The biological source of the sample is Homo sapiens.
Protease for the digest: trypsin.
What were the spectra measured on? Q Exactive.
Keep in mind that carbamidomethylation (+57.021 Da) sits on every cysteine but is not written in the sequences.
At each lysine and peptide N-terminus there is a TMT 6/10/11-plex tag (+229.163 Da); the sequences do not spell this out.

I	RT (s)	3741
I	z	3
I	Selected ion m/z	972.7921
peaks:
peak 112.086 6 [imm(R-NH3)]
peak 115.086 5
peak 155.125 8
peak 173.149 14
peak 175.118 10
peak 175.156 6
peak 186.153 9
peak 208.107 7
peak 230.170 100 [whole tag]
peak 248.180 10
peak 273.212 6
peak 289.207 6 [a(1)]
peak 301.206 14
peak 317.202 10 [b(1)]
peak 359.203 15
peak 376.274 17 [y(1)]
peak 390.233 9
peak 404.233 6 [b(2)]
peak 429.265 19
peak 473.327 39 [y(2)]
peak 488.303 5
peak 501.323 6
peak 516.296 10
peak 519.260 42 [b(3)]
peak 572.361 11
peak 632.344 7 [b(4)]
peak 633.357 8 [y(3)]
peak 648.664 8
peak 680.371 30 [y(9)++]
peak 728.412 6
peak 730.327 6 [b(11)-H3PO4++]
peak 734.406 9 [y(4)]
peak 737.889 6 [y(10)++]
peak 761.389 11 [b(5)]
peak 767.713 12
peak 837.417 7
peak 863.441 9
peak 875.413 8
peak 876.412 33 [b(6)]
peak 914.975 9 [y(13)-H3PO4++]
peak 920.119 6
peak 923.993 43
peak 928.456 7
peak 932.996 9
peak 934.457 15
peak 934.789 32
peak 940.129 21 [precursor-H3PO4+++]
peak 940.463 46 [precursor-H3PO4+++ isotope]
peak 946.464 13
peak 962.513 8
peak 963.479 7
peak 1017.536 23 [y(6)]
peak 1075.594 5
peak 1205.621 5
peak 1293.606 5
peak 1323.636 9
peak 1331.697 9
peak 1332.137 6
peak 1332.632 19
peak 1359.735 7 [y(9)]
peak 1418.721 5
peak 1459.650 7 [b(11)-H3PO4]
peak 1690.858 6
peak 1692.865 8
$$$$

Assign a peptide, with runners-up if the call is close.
{"SSDLEDNRS[Phospho]EDSVRPWTCPK": "99%"}

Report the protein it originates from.
Signal-induced proliferation-associated 1-like protein 1 (SIPA1L1, O43166), residues 310 to 329.